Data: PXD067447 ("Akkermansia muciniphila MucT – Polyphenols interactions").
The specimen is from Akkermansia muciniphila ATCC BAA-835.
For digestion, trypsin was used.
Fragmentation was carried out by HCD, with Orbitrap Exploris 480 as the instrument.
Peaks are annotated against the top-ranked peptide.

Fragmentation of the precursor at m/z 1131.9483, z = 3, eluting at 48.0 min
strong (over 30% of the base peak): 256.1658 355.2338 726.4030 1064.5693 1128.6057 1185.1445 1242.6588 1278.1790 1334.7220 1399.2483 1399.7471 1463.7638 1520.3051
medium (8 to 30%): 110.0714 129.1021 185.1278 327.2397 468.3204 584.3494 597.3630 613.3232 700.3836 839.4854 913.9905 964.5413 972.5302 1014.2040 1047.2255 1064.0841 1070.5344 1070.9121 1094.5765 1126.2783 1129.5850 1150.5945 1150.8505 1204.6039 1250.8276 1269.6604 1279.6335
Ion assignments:
1399.75: y12
700.38: y12^2
964.54: y17^2
1064.08: y19^2 +AQ
1128.61: y20^2 +E
1185.14: y21^2 +L
1242.66: y22^2 +D
1278.18: y23^2 +A
1334.72: y24^2 +I
1399.25: y25^2 +E
1463.76: y26^2 +E
1520.31: y27^2 +L
185.13: b2 +LA
256.17: b3 +A
355.23: b4 +V
468.32: b5 +L
597.36: b6 +E
726.40: b7 +E
839.49: b8 +I
1269.66: y23-NH3^2
327.24: a4
1126.28: precursor-NH3^3
Proposed peptide: LAAVLEEIADLEAQTAKLDALRAEAEELKNR [90%]
Modified residues: none; Precursor error: +2.3 ppm; Explained intensity: 72%; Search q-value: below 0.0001; From protein: Transposase IS3/IS911 family protein (Amuc_0127, B2ULS7); Position in protein: 90-120; Residues the ladder does not order: L1-A2, A13-Q14, T15-D19, A20-R31